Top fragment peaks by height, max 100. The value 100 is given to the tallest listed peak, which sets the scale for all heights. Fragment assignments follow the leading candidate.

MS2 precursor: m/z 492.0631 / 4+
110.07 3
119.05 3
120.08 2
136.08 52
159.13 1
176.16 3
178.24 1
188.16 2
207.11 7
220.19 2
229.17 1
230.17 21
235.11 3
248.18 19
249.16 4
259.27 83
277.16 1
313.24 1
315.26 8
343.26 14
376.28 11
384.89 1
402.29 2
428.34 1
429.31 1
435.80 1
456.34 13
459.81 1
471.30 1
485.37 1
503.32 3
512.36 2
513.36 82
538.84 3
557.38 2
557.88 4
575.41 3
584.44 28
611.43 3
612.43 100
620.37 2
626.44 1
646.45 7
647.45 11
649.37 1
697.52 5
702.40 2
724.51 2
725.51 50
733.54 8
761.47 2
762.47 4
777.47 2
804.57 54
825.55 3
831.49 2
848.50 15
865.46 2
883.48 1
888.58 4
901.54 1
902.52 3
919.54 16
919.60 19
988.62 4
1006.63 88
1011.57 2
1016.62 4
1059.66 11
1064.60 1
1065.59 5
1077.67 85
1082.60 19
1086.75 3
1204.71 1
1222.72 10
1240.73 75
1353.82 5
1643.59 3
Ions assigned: 376.28 [y1 +K(tmt)] | 733.54 [y2 +K(tmt)] | 804.57 [y3 +A] | 919.60 [y4 +D] | 1006.63 [y5 +S] | 1077.67 [y6 +A] | 1240.73 [y7 +Y] | 1353.82 [y8 +I] | 343.26 [b1 +(tmt)-L] | 456.34 [b2 +L] | 513.36 [b3 +G] | 612.43 [b4 +V] | 725.51 [b5 +I] | 888.58 [b6 +Y] | 988.62 [y5-18] | 1059.66 [y6-18] | 1222.72 [y7-18] | 315.26 [a1] | 428.34 [a2] | 485.37 [a3] | 584.44 [a4] | 697.52 [a5] | 207.11 [int YA-28] | 235.11 [int YA] | 249.16 [int IY-28] | 277.16 [int IY] | 429.31 [int AK(tmt)] | 136.08 [imm. Y] | 230.17 [intact tag]
Top candidate: (tmt)-LLGVIYASDAK(tmt)K(tmt)
Confidence in the match: confident, 99%
Modified residues: a TMT 6/10/11-plex tag on the N-terminus, a TMT 6/10/11-plex tag on K11 and a TMT 6/10/11-plex tag on K12 | Chemical formula: C83[13C]12H160N17[15N]3O23 | Calculated monoisotopic mass: 1964.2279 Da | Matched intensity: 75% | Bonds covered: 11 of 11 | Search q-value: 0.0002 | Neutral mass: 1964.223 Da | Order taken from the database: none

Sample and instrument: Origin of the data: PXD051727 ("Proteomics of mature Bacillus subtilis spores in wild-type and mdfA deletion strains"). The biological material was derived from Bacillus subtilis PY79. Experimental condition: strain: PY79; material: mature spores; extract: high pH reversed-phase peptide fraction; fraction: 8. Digestion enzyme: trypsin. These spectra were measured on Orbitrap Fusion.